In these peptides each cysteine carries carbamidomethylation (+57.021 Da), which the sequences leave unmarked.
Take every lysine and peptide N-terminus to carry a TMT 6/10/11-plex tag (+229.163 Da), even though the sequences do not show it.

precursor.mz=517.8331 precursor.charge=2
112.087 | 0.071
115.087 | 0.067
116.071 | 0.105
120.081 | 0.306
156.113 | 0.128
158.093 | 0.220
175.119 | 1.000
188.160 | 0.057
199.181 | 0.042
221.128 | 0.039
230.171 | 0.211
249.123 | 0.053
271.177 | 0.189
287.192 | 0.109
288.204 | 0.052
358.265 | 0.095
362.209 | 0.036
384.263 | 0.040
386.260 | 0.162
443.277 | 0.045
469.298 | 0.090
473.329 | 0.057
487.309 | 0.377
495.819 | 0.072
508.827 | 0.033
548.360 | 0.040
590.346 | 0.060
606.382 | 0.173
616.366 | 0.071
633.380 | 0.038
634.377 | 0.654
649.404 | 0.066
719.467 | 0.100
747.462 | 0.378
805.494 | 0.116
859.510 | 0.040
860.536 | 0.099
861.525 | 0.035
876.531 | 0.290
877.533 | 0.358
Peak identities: immonium R-17 at 112.09, immonium F at 120.08, y_1-17 at 158.09, y_1 at 175.12, TF-28 internal at 221.13, intact tag at 230.17, TF internal at 249.12, y_2-17 at 271.18, b_1 at 287.19, y_2 at 288.20, a_2 at 358.27, TFL internal at 362.21, y_3-17 at 384.26, b_2 at 386.26, b_3-18 at 469.30, b_3 at 487.31, parent-18^2 at 508.83, y_4 at 548.36, a_4 at 606.38, b_4-18 at 616.37, b_4 at 634.38, y_5 at 649.40, a_5 at 719.47, b_5 at 747.46
Potential peptides: {"GVTFLLR": "99%"}
Modified residues: only the fixed ones
Elemental formula: C46[13C]4H84N11[15N]O11
Cleavages seen: 6 of 6
Neutral mass: 1033.652 Da
Stretches of unproven order: none

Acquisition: Source organism: Felis catus. Sample conditions: material: serum. The protease here was trypsin. Run on Q Exactive.